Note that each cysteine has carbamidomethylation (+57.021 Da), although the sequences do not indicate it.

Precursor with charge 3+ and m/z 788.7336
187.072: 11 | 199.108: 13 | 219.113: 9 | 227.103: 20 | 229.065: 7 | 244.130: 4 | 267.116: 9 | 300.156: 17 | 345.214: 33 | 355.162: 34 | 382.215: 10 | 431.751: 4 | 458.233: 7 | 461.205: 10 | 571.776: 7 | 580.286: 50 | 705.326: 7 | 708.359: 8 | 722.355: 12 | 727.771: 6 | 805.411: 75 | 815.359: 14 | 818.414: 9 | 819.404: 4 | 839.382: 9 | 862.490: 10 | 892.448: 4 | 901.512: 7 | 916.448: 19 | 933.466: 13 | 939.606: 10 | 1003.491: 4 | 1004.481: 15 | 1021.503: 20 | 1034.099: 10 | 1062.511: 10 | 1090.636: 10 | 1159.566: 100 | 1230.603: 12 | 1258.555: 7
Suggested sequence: YMNSLLIGELAPEQPSFEPTK, probability 0.99
PTMs: none; Elemental formula: C107H166N24O34S; Backbone bonds with an ion: 9 of 20; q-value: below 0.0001; Order not fixed by the main ion series: Y1-L6, I7-E9, S16-E18, P19-K21
Assignments:
187.072: 11 = int. GE | 199.108: 13 = int. PT | 219.113: 9 = n/a | 227.103: 20 = int. PE | 229.065: 7 = n/a | 244.130: 4 = n/a | 267.116: 9 = a2 | 300.156: 17 = int. IGE | 345.214: 33 = y3 | 355.162: 34 = int. PEQ | 382.215: 10 = n/a | 431.751: 4 = n/a | 458.233: 7 = y8-H2O++ | 461.205: 10 = int. PSFE | 571.776: 7 = y10-NH3++ | 580.286: 50 = y10++ | 705.326: 7 = b6-NH3 | 708.359: 8 = y6 | 722.355: 12 = b6 | 727.771: 6 = n/a | 805.411: 75 = y7 | 815.359: 14 = n/a | 818.414: 9 = b7-NH3 | 819.404: 4 = n/a | 839.382: 9 = n/a | 862.490: 10 = n/a | 892.448: 4 = n/a | 901.512: 7 = n/a | 916.448: 19 = y8-NH3 | 933.466: 13 = y8 | 939.606: 10 = n/a | 1003.491: 4 = b9-H2O | 1004.481: 15 = b9-NH3 | 1021.503: 20 = b9 | 1034.099: 10 = n/a | 1062.511: 10 = y9 | 1090.636: 10 = n/a | 1159.566: 100 = y10 | 1230.603: 12 = y11 | 1258.555: 7 = n/a

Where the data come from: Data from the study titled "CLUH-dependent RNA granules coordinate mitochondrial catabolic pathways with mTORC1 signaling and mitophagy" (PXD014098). The sample comes from Mus musculus. Experimental condition: material: primary hepatocytes; genotype: liver-specific Cluh knockout. enzyme=trypsin. These are HCD spectra acquired on Q Exactive.